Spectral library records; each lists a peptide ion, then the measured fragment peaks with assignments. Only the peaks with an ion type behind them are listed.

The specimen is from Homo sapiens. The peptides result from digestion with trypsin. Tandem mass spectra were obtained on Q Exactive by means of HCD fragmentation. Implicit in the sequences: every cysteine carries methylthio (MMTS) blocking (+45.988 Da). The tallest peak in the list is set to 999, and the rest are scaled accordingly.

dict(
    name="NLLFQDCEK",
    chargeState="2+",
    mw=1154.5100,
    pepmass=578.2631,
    mz=[84.081,86.097,88.040,101.072,120.081,129.103,147.113,200.140,228.134,341.219,425.152,540.180,668.235,815.304,928.388],
    intensity=[113,999,166,86,412,197,129,825,284,140,89,102,86,318,337],
    assignment=["immonium K-NH3","immonium L/I","immonium D","immonium Q","immonium F","y_1-H2O+","y_1+","a_2+","b_2+","b_3+","y_3+","y_4+","y_5+","y_6+","y_7+"]
)
ID confidence: secure, 99%